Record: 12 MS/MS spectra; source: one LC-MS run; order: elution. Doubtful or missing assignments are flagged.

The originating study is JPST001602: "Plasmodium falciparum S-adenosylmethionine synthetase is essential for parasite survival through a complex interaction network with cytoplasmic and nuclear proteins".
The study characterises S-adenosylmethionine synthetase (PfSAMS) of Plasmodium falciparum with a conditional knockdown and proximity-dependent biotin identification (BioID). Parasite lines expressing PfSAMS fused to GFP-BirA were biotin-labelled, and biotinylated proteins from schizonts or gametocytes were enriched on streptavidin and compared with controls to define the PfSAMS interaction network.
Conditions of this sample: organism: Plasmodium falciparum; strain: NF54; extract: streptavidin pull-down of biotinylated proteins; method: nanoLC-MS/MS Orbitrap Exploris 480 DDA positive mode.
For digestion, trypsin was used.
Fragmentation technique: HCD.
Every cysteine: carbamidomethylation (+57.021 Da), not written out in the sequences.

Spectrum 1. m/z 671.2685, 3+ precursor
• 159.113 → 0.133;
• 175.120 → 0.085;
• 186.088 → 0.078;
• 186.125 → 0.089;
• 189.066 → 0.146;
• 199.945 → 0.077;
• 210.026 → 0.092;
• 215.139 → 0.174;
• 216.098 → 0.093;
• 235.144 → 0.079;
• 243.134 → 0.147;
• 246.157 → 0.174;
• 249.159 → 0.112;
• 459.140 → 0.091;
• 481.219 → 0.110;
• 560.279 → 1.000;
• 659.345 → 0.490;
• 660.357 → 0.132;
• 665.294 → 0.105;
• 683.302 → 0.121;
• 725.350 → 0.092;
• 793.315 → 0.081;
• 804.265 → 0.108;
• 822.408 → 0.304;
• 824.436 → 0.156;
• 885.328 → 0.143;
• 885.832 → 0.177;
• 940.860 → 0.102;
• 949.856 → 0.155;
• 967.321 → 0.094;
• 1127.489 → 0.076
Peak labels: nothing assigned
Assignment: unknown

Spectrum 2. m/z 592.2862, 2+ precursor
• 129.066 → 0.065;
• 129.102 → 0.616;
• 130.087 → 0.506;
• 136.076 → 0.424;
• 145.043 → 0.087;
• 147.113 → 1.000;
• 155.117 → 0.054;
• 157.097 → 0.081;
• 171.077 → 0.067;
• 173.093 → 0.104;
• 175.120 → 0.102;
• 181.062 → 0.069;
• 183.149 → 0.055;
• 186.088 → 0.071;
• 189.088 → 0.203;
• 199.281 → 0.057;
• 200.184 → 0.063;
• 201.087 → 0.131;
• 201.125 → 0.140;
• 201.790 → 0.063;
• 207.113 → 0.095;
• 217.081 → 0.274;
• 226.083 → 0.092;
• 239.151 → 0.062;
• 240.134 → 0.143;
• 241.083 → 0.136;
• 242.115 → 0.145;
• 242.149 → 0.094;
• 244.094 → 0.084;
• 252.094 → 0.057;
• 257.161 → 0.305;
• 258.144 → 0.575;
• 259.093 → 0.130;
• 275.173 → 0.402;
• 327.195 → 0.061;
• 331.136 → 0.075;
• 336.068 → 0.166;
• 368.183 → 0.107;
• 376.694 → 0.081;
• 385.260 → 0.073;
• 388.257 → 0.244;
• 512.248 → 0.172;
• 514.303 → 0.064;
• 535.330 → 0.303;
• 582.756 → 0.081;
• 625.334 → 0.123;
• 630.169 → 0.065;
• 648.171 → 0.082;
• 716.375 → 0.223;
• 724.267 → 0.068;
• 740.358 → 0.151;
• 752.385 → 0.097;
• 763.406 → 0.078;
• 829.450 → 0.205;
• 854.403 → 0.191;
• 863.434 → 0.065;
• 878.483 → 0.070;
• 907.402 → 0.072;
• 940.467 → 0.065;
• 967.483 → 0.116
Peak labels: y1 +R = 175.120, y4 +SYS = 512.248, y5 +I = 625.334, y6 +D = 740.358, y7 +N = 854.403, y8 +L = 967.483, b2 +SE = 217.081, a2 = 189.088, immonium Y = 136.076
Assignment: SELNDISYSR
P(correct): 0.95
Mods: none
Chemical formula: C49H78N14O20
Share of listed intensity explained: 18%
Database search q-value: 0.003

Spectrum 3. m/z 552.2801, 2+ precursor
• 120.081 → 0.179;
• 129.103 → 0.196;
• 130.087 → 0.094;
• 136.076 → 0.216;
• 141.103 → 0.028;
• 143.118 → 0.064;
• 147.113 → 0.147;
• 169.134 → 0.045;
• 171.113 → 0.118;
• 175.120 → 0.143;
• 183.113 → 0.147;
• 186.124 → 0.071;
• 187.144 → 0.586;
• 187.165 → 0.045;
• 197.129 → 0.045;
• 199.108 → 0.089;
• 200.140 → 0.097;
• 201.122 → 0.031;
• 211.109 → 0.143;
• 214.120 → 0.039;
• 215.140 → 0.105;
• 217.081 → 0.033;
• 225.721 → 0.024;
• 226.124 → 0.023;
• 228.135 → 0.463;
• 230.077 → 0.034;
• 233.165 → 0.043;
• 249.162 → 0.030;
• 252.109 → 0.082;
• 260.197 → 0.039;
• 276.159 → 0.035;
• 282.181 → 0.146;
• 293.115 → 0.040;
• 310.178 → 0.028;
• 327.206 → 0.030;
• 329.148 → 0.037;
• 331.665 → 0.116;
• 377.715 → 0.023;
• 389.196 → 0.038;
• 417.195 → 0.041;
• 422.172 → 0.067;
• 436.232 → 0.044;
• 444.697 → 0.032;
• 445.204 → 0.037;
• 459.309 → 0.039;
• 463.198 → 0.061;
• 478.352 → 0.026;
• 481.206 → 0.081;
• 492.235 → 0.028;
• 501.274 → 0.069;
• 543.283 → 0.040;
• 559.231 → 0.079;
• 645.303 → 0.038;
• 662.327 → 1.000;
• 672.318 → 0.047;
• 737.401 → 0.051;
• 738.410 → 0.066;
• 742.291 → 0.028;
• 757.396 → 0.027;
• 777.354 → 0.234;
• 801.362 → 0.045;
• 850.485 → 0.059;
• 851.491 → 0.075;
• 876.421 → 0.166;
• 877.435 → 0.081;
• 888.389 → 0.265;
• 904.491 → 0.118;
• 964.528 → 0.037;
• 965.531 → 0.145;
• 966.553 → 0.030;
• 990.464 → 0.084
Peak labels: nothing assigned
Assignment: unidentified

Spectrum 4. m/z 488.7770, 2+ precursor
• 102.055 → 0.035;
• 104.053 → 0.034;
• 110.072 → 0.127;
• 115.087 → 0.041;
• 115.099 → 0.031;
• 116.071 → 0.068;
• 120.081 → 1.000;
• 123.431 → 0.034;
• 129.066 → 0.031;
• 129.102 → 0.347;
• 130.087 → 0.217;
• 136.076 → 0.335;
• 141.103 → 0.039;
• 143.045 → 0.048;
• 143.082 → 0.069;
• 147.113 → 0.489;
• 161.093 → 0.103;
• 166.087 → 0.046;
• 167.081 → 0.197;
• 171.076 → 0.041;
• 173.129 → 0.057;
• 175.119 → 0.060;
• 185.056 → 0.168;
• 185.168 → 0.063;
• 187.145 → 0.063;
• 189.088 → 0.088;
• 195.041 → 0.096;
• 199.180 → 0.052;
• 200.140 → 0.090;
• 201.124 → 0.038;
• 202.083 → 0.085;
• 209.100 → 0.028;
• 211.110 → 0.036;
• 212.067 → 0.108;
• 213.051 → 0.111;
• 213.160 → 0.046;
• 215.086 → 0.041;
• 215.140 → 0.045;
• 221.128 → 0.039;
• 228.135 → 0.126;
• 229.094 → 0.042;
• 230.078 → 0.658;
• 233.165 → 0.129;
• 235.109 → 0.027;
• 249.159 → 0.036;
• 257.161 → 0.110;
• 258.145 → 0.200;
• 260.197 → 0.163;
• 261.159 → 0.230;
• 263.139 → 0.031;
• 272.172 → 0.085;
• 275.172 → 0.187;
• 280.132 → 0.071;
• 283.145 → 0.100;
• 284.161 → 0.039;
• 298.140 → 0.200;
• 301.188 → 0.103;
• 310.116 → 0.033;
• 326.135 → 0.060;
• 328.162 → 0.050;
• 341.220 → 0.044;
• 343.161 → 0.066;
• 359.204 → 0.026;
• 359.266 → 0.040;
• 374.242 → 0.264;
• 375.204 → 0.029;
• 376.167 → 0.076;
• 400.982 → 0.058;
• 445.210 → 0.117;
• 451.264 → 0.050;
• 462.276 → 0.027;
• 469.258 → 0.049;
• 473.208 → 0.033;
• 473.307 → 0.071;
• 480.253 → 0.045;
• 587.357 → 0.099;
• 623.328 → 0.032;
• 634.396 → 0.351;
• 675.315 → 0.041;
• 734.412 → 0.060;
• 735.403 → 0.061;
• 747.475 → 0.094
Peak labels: y1 +K = 147.113, y2 +Q = 275.172, y3 +V = 374.242, y5 +FI = 634.396, y6 +I = 747.475, b2 +DN = 230.078, b3 +I = 343.161, y1-H2O = 129.102, y1-NH3 = 130.087, y2-H2O = 257.161, y2-NH3 = 258.145, b2-H2O = 212.067, b2-NH3 = 213.051, b3-NH3 = 326.135, b4-NH3 = 473.208, a2 = 202.083, NI-CO internal = 200.140, IV internal = 213.160, NI internal = 228.135, IF-CO internal = 233.165, IF internal = 261.159, IVQ internal = 341.220, NIF internal = 375.204, immonium F = 120.081
Assignment: DNIFIVQK
P(correct): 0.80
Lower-ranked matches: other - 0.20

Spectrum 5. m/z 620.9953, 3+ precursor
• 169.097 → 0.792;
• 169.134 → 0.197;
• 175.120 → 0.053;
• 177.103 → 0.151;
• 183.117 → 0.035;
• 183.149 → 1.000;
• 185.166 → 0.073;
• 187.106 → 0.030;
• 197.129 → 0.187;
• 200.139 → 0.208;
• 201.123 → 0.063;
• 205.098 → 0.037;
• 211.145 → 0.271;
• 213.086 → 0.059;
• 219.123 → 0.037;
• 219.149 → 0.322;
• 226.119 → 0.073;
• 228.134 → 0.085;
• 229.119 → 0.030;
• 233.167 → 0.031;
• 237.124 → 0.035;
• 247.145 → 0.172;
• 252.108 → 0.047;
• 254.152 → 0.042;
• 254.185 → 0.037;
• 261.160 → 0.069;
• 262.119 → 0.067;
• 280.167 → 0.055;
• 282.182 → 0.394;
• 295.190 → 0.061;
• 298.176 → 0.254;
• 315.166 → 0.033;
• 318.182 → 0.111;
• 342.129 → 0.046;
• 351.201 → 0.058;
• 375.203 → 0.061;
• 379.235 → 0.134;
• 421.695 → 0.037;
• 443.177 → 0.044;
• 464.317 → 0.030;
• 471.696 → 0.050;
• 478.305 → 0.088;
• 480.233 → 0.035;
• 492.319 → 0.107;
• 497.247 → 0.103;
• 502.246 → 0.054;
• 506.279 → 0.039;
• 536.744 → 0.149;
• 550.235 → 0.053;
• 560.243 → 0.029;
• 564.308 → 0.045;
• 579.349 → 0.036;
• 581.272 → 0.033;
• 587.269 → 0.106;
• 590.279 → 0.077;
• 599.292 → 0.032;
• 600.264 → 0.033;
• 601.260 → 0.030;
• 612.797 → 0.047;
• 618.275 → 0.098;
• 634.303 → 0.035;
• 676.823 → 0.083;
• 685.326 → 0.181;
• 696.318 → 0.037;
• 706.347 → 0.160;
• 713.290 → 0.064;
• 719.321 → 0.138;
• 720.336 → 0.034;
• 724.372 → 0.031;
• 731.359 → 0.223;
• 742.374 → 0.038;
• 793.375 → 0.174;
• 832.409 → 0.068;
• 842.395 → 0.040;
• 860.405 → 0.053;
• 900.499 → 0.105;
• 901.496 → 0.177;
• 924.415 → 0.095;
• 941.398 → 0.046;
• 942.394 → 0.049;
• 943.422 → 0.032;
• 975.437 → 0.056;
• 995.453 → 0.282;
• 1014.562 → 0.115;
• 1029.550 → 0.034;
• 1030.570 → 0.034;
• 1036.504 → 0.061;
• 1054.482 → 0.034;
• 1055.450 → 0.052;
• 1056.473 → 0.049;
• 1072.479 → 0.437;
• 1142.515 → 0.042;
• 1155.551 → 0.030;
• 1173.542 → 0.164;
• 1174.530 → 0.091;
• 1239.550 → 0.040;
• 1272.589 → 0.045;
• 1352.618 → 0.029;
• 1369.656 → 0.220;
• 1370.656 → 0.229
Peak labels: nothing assigned
Assignment: unknown
Some peaks fit a peptide that may have been co-isolated: VFAMSPEEFGK, charge 2, m/z 621.30; its peaks: b2 = 247.145, b3 = 318.182, y3 = 351.201, y7 = 793.375, y8 = 924.415, y9 = 995.453, y10 = 1142.515

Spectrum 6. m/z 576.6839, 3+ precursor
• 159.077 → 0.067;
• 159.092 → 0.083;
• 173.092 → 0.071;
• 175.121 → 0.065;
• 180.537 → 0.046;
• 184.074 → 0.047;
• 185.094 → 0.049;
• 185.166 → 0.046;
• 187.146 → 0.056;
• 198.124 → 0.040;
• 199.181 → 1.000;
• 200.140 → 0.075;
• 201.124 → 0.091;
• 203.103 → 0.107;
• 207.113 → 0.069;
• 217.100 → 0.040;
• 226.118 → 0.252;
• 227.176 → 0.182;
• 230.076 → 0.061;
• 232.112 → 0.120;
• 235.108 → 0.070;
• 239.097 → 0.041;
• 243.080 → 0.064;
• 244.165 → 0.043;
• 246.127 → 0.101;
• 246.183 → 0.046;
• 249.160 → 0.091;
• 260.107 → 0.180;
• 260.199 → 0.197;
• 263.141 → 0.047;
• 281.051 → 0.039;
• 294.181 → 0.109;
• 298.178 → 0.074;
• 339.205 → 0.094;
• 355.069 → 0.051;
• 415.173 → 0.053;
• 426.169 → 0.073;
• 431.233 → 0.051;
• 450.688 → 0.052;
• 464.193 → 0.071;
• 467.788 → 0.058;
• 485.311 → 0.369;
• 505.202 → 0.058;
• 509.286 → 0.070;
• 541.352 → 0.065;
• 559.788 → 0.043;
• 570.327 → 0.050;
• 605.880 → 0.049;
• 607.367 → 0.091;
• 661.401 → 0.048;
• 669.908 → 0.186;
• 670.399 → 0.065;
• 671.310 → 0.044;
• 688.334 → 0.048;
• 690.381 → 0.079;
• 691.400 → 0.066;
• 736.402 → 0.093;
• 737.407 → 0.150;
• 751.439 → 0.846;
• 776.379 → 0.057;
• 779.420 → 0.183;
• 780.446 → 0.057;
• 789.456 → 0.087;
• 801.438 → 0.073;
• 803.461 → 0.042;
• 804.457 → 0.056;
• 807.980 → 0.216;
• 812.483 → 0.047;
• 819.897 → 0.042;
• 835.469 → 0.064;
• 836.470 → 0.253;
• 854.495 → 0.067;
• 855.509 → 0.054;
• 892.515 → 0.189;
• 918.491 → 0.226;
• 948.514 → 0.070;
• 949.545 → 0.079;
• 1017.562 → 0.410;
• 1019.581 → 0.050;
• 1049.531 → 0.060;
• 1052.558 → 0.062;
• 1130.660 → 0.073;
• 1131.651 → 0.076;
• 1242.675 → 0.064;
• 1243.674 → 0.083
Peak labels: nothing assigned
Assignment: unassigned

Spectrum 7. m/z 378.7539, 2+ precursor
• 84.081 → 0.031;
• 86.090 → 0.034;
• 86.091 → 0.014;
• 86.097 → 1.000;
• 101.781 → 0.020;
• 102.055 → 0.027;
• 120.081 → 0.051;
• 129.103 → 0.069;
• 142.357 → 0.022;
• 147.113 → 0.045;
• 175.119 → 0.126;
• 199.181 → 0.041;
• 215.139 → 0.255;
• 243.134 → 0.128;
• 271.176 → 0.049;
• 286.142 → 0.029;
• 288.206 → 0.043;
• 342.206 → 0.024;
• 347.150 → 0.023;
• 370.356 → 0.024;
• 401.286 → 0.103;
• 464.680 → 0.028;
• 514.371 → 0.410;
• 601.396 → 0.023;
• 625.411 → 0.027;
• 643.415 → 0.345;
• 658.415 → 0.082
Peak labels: nothing assigned
Assignment: unknown

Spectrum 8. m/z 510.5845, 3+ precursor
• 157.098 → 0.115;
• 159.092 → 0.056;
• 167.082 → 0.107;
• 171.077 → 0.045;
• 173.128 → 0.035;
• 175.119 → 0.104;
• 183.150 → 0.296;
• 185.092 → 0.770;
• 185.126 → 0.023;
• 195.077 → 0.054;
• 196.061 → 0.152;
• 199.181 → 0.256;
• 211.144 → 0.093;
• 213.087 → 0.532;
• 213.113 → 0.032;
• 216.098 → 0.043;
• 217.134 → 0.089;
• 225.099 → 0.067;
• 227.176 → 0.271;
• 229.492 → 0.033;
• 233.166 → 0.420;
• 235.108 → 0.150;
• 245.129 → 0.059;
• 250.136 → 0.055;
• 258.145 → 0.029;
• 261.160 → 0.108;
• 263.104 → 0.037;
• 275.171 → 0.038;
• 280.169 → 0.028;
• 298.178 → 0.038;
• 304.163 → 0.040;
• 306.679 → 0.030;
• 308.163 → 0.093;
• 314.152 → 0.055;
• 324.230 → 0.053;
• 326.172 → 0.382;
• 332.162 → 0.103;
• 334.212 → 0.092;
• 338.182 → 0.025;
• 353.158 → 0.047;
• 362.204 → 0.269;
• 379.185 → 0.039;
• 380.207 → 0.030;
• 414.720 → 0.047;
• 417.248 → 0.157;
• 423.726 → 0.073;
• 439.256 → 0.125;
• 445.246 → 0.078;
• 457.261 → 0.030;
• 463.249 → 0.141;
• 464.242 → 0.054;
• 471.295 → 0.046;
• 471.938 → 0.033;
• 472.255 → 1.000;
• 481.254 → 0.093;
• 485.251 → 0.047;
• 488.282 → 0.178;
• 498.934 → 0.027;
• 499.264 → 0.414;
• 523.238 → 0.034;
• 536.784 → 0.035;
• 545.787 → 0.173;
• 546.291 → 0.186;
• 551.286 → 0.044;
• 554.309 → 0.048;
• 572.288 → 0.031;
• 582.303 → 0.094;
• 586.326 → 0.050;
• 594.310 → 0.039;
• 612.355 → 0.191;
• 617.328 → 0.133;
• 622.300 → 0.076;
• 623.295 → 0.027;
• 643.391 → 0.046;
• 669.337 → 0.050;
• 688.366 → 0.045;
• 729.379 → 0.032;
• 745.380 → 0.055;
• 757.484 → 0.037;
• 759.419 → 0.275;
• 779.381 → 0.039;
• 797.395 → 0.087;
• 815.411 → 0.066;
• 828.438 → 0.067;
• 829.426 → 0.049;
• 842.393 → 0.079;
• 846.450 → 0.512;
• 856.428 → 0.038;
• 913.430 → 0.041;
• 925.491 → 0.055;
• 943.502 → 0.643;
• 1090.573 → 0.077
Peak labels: nothing assigned
Assignment: no reliable match
Some peaks fit a peptide that may have been co-isolated: DPILFPSFIHSQK, charge 3, m/z 510.28; its peaks: b2 = 213.087, y2 = 275.171, b3 = 326.172, y3 = 362.204, b4 = 439.256, y4 = 499.264, b5 = 586.326, y6 = 759.419, y7 = 846.450, y8 = 943.502, y9 = 1090.573

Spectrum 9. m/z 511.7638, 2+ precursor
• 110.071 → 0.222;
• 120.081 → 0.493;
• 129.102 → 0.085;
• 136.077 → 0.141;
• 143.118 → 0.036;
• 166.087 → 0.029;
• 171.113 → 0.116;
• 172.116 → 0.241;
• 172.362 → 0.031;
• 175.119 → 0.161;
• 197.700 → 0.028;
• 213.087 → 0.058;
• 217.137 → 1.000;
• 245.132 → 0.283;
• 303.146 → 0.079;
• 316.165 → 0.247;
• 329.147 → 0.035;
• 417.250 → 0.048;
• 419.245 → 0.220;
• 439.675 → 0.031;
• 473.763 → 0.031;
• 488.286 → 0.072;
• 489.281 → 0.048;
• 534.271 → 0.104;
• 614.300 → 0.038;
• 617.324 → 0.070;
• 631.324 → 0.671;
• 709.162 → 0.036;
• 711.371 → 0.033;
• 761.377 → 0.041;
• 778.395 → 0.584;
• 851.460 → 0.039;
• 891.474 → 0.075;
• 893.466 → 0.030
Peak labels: nothing assigned
Assignment: none found

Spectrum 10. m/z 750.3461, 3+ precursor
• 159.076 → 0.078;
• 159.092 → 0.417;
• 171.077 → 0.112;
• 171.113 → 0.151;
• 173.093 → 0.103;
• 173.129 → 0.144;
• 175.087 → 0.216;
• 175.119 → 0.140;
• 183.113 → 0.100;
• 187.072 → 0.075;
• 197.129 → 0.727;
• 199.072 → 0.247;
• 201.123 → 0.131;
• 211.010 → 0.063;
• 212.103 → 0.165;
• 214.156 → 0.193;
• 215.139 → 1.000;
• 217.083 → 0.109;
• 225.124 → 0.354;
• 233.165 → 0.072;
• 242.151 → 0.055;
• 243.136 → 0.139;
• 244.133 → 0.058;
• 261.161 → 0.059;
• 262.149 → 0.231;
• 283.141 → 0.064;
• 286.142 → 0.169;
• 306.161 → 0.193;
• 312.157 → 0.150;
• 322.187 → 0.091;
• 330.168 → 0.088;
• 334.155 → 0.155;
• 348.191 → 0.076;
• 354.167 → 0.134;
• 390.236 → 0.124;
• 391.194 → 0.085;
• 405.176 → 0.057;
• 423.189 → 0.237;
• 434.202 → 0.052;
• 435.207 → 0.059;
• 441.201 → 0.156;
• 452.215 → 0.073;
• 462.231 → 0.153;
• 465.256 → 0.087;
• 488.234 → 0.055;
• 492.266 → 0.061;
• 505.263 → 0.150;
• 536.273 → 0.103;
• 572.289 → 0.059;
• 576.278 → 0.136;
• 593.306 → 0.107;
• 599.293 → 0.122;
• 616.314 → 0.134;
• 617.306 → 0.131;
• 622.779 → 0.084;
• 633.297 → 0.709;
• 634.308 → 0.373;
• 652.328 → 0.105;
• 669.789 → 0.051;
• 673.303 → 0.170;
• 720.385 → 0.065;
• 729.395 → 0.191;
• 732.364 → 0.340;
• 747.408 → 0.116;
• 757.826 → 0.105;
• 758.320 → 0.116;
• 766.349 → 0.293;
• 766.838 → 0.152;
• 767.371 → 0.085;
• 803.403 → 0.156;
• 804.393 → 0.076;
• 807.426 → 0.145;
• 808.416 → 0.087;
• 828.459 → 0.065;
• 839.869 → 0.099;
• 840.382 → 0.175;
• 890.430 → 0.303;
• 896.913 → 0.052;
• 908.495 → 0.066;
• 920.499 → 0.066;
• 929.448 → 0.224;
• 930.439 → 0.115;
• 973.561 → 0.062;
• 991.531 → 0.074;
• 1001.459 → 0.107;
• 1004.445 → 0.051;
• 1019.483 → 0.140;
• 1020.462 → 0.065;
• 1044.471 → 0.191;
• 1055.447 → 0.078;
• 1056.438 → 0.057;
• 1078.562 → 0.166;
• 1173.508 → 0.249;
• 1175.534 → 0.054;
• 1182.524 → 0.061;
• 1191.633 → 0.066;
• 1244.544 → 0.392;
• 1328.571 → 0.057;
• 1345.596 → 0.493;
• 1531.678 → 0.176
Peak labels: nothing assigned
Assignment: none found
Some peaks fit a peptide that may have been co-isolated: EIESLFWTAEDYNFDKDK, charge 3, m/z 750.68; its peaks: b2 = 243.136, y3 = 390.236, y4 = 505.263, b5 = 572.289, y5 = 652.328, y9 = 1173.508, y10 = 1244.544, y11 = 1345.596, y12 = 1531.678

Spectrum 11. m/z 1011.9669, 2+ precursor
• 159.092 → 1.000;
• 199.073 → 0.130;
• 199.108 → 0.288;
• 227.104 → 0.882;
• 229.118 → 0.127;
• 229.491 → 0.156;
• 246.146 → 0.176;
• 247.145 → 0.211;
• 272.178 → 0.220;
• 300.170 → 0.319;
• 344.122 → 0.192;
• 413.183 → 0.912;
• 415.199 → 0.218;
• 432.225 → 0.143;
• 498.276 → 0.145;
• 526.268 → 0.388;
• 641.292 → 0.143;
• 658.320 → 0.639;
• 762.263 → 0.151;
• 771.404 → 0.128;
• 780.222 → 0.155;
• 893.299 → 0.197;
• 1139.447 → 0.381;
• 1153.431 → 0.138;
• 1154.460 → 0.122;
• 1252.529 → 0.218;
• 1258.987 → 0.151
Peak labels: nothing assigned
Assignment: no peptide assigned

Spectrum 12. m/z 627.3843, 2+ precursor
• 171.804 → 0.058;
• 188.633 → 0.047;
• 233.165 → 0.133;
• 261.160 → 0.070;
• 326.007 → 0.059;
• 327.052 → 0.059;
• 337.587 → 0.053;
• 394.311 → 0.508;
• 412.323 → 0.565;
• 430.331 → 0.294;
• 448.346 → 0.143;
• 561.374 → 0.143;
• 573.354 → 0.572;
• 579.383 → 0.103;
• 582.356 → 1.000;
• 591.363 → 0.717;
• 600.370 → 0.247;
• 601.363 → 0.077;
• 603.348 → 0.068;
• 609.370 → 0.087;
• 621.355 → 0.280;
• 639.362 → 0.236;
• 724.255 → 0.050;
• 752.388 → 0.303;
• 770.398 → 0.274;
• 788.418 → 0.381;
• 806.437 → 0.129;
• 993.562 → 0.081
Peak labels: nothing assigned
Assignment: no peptide assigned